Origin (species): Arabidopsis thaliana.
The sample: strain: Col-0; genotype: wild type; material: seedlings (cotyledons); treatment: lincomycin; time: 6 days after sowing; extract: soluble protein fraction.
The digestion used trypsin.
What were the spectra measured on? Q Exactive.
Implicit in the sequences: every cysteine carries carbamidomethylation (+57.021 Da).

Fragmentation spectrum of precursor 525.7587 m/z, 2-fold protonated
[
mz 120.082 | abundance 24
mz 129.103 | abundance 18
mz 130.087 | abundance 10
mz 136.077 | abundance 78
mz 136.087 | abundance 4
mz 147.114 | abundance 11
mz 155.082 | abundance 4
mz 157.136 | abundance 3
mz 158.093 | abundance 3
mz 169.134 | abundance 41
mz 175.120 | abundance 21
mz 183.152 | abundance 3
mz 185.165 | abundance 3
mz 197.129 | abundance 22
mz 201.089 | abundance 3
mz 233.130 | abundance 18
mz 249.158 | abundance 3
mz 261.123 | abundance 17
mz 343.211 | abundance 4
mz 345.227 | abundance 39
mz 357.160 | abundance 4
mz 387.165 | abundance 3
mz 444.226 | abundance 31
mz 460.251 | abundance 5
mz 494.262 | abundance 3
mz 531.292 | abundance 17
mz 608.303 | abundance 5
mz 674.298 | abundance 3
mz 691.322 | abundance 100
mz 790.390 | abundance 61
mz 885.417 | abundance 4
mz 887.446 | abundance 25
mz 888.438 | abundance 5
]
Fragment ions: {"175.120": "y1 +R", "345.227": "y3 +GL", "460.251": "y4 +D", "531.292": "y5 +A", "691.322": "y6 +C", "790.390": "y7 +V", "887.446": "y8 +P", "444.226": "y8++", "261.123": "b2 +YP", "158.093": "y1-NH3", "674.298": "y6-NH3", "233.130": "a2", "169.134": "int PV-CO", "197.129": "int PV", "357.160": "int PVC", "136.077": "imm. Y"}
Putative IDs:
1) YPVCADGLR (0.99)
Modifications: only the fixed ones | Theoretical neutral mass: 1049.4964 Da | Mass error: +6.1 ppm | Matched intensity: 81% | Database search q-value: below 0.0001 | Precursor neutral mass: 1049.503 Da | Order not shown by the fragments: G7-L8